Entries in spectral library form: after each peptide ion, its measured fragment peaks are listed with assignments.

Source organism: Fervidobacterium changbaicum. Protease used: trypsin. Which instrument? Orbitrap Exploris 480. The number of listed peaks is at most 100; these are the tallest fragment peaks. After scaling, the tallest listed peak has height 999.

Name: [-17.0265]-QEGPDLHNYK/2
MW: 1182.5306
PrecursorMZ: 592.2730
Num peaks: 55
120.081 221
127.087 253
129.066 151
129.102 738 y1-H2O
130.066 122
130.087 473 y1-NH3
136.076 999 immonium Y
147.114 665 y1
159.091 181
171.078 109
175.119 431
183.149 127
195.078 172
201.124 120
213.088 515 a2
215.139 212
226.543 995
226.574 261
229.156 111
241.082 278 b2
243.135 153
252.109 240 internal HN
270.109 744 a3
276.101 263
285.010 184
299.062 130
310.176 277 y2
319.098 203
355.069 509
415.182 110
424.220 425 y3
443.724 436 y7^2
461.240 190
463.226 150 y8-H2O^2
472.232 568 y8^2
510.183 375 b5
520.255 203
531.270 319
544.256 126 y4-NH3
561.278 737 y4
567.287 195
568.298 120
583.261 142 precursor-H2O^2
674.363 329 y5
681.372 178
732.327 134 a7
760.329 137 b7
789.396 304 y6
811.428 182
874.375 358 b8
875.350 160
922.450 170
938.465 181
939.475 273
1055.449 112
P(correct): 99%